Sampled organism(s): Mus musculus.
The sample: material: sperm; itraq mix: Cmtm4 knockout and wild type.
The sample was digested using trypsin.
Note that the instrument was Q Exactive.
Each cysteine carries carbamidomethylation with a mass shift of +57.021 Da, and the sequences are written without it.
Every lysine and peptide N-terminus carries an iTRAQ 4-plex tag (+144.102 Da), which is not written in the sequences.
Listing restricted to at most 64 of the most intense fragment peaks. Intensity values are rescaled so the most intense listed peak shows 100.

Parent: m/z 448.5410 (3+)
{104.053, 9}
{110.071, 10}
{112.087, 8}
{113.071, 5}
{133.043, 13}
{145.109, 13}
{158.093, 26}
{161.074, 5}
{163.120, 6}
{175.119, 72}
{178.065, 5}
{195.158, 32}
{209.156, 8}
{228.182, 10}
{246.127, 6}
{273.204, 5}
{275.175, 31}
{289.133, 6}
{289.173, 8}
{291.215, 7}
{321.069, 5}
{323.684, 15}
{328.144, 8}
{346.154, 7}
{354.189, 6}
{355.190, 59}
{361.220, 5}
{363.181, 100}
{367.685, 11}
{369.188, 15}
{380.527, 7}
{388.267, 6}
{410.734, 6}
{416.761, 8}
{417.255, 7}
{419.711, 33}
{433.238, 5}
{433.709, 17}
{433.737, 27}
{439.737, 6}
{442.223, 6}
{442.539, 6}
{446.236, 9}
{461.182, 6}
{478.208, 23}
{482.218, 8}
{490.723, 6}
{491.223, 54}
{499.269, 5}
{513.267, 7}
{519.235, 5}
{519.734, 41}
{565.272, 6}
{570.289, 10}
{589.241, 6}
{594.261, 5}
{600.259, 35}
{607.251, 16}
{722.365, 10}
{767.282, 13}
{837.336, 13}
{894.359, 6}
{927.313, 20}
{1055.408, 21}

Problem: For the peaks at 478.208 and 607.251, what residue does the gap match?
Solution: The distance between the peaks is 129.043, which fits the residue mass of glutamate (E), 129.043.

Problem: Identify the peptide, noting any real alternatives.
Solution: KCCEDGMR (99%)

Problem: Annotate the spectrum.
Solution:
175.119  y1
363.181  y3
478.208  y4
607.251  y5
767.282  y6
927.313  y7
209.156  b1^2
289.173  b2^2
369.188  b3^2
433.709  b4^2
491.223  b5^2
519.734  b6^2
158.093  y1-NH3
289.133  y2-NH3
346.154  y3-NH3
461.182  y4-NH3
589.241  y5-H2O
482.218  b5-H2O^2
442.539  parent-H2O^3
321.069  internal-CC
104.053  Imm-M
112.087  Imm-R-NH3
133.043  Imm-C(cam)
145.109  cleaved tag

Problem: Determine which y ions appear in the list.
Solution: y1, y3, y4, y5, y6 and y7.

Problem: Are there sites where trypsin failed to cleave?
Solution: n = 1; after K1.

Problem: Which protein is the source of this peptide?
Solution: Complement C3 (C3, P01027), residues 692 to 699 (other genes whose proteins hold it: 1).

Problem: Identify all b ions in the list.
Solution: b1, b2, b3, b4, b5 and b6.